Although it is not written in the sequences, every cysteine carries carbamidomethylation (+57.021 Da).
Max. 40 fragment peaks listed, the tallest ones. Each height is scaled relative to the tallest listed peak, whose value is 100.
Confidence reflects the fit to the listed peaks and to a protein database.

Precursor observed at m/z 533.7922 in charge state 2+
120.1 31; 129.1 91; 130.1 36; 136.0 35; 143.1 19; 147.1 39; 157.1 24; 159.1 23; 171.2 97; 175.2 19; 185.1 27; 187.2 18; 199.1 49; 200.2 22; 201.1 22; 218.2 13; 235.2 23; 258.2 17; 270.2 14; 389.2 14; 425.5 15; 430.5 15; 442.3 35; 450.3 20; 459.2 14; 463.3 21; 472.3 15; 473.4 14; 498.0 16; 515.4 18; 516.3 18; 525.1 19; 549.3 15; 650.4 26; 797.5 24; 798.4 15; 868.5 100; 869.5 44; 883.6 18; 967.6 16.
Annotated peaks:
- y1 +K, 147.1
- y4 +SSE, 450.3
- y5 +V, 549.3
- y6 +T, 650.4
- y7 +F, 797.5
- y8 +A, 868.5
- y9 +V, 967.6
- b2 +VV, 199.1
- b3 +A, 270.2
- y1-H2O, 129.1
- y2-H2O, 258.2
- a2, 171.2
- a4, 389.2
- parent-H2O^2, 525.1
- F immonium, 120.1
- y7 isotope, 798.4
- y8 isotope, 869.5
Best candidate: VVAFTVSSEK
Conf.: 0.99
Lower-ranked matches: none
PTMs: none
Elemental formula: C48H79N11O16
Monoisotopic mass: 1065.5706 Da
Intensity explained: 57%
Bonds covered: 7 of 9
Measured neutral mass: 1065.570 Da
Order taken from the database: S7-E9

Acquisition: Organism: Exaiptasia diaphana. Recorded for this sample: material: host tissue fraction (symbionts removed). The peptides result from digestion with trypsin. Mass spectrometer: Orbitrap Fusion Lumos. Fragmentation method: HCD. Low-resolution MS/MS; allow 0.5 m/z on fragment masses.